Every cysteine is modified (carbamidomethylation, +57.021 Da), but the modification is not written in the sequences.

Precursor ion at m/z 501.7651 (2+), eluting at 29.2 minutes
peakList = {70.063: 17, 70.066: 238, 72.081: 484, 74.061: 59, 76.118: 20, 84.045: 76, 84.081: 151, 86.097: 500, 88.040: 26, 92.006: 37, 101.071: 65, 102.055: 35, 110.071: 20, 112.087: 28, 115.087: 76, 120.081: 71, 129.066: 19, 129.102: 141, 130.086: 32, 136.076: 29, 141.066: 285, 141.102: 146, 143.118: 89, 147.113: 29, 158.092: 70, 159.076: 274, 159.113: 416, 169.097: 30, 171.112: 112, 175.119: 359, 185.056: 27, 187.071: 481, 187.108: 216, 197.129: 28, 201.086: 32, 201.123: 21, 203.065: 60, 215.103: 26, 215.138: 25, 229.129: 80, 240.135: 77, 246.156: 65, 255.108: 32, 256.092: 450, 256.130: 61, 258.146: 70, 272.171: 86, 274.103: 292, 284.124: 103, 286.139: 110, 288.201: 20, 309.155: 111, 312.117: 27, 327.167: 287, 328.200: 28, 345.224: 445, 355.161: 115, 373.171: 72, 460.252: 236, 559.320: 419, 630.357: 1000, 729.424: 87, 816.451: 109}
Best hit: ADSVAVDVAR
Confidence: firm, 99%
Other candidates: none
Chemical formula: C41H71N13O16 | Precursor error: +1.5 ppm | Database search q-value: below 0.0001 | Organism: Phaeocystis antarctica | Observed mass: 1001.516 Da | Residues whose order the peaks leave open: A1-D2
Explained peaks: [(72.081, "imm(V)"), (88.040, "imm(D)"), (112.087, "imm(R-NH3)"), (143.118, "internal VA-CO"), (158.092, "y1-NH3+"), (159.076, "a2+"), (159.113, "internal SV-CO"), (169.097, "internal SV-H2O"), (171.112, "internal VA"), (175.119, "y1+"), (185.056, "internal DS-H2O"), (187.071, "b2+"), (187.108, "internal SV"), (203.065, "internal DS"), (215.103, "internal VD"), (229.129, "y2-NH3+"), (240.135, "internal SVA-H2O"), (246.156, "y2+"), (256.092, "b3-H2O+"), (258.146, "internal SVA"), (274.103, "b3+"), (286.139, "internal AVD"), (328.200, "y3-NH3+"), (345.224, "y3+"), (355.161, "b4-H2O+"), (373.171, "b4+"), (460.252, "y4+"), (559.320, "y5+"), (630.357, "y6+"), (729.424, "y7+"), (816.451, "y8+")]

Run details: Sample source (organism): Phaeocystis antarctica. The study examines how the Antarctic haptophyte Phaeocystis antarctica responds to a matrix of iron and vitamin B12 conditions, testing whether it requires B12. Cultures were analysed by label-free shotgun proteomics with proteogenomics, which detected a B12-independent methionine synthase fusion protein (MetE-fusion). Digested with trypsin. These spectra were measured on Q Exactive.